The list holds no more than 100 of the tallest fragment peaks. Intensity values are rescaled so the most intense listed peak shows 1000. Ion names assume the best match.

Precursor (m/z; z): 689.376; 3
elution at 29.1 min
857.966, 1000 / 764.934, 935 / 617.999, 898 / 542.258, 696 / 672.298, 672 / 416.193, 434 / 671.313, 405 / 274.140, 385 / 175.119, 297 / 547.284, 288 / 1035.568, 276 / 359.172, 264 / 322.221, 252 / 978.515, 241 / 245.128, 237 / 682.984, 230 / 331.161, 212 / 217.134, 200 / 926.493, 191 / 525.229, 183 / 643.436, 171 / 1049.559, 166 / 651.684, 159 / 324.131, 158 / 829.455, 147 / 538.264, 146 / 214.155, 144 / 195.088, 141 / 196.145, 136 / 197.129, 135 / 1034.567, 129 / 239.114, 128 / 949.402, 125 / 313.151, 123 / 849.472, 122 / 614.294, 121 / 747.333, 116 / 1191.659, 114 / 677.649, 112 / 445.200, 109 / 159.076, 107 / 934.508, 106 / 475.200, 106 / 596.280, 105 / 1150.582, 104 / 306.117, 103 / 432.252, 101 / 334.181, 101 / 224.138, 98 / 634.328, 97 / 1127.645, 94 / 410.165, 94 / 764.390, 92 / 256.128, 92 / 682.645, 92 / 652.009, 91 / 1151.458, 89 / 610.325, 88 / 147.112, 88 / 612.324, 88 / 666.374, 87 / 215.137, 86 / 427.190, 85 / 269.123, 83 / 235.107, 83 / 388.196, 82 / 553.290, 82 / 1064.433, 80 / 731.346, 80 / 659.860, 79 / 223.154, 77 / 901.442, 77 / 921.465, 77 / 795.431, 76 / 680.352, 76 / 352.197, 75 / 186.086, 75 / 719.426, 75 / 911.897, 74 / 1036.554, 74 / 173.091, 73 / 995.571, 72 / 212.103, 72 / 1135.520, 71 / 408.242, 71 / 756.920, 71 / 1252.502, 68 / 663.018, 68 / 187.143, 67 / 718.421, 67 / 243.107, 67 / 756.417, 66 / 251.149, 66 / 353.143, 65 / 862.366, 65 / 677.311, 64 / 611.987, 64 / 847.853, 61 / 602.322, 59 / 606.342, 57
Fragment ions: 175.119 y1 +R | 643.436 y5 | 322.221 y5++ | 408.242 y7++ +GD | 610.325 y11++ | 659.860 y12++ +V | 764.934 y14++ +PL | 829.455 y15++ +E | 857.966 y16++ +G | 926.493 y17++ +H | 617.999 y17+++ | 651.684 y18+++ +T | 215.137 b2 +LT | 352.197 b3 +H | 538.264 b5 +GE | 756.417 y14-NH3++ | 197.129 b2-H2O | 187.143 a2 | 306.117 HGE-H2O internal | 324.131 HGE internal | 756.920 y14-NH3++ isotope
Top hit: LTHGEPLVFGAEGDKAIRR
How sure: 0.99
Elemental formula: C91H148N28O27
Matched intensity: 33%
Bond coverage: 10 of 18
Source protein: Oxidoreductase,beta-subunit (FRAAL1050, Q0RRV0)
Residues: 246-264
Protein's organism: Frankia alni
Observed mass: 2065.106 Da

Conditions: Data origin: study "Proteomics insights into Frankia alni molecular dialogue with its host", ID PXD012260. The sample was sourced from Frankia alni ACN14a. Recorded for this sample: strain: ACN14a. Cleaved with trypsin. Mass spectrometer used: Q Exactive.